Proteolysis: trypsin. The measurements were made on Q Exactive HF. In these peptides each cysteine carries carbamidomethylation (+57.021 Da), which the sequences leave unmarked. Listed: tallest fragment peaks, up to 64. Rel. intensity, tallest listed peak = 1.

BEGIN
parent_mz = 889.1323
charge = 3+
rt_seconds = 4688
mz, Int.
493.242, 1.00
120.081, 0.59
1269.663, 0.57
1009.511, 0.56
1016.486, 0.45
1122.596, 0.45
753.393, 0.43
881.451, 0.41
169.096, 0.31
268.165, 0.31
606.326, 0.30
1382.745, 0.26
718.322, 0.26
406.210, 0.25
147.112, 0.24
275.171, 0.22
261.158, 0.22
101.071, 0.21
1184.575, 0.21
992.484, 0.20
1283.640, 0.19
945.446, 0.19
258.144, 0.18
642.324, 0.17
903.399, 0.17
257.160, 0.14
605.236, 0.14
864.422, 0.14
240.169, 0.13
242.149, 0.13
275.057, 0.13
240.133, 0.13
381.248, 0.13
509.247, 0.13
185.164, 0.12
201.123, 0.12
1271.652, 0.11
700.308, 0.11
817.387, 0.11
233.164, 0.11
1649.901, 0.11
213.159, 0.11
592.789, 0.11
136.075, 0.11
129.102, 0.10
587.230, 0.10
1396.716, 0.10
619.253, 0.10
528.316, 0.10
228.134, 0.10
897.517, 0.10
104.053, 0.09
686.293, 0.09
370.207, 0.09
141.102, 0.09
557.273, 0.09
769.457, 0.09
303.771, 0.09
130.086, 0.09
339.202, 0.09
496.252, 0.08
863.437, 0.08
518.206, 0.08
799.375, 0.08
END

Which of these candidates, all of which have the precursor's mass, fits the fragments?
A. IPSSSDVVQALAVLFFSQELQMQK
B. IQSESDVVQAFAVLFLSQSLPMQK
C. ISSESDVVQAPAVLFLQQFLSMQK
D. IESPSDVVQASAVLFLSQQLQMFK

ISSESDVVQAPAVLFLQQFLSMQK, listed as C. Count the b and y ions that match: 4 for A, 4 for B, 21 for C and 8 for D.

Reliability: 99%
Peak assignments: 493.242 -> y4; 120.081 -> Imm-F; 1269.663 -> y10; 1009.511 -> y8; 1016.486 -> b10; 1122.596 -> y9; 753.393 -> y6; 881.451 -> y7; 169.096 -> int AP; 268.165 -> int PAV; 606.326 -> y5; 1382.745 -> y11; 718.322 -> b7; 406.210 -> y3; 147.112 -> y1; 275.171 -> y2; 261.158 -> int LF; 101.071 -> Imm-Q; 1184.575 -> b12; 992.484 -> y8-NH3; 1283.640 -> b13; 945.446 -> b9; 258.144 -> y2-NH3; 257.160 -> y2-H2O; 864.422 -> y7-NH3; 242.149 -> int LQ; 240.133 -> int APA; 381.248 -> int PAVL; 185.164 -> int VL-CO; 201.123 -> b2; 700.308 -> b7-H2O; 817.387 -> b8; 233.164 -> int LF-CO; 1649.901 -> y14; 213.159 -> int VL; 129.102 -> y1-H2O; 1396.716 -> b14; 619.253 -> b6; 528.316 -> int PAVLF; 228.134 -> int VQ; 104.053 -> Imm-M; 370.207 -> int LQQ; 141.102 -> int AP-CO; 130.086 -> y1-NH3; 339.202 -> int APAV; 496.252 -> y8-H2O++; 863.437 -> y7-H2O; 799.375 -> b8-H2O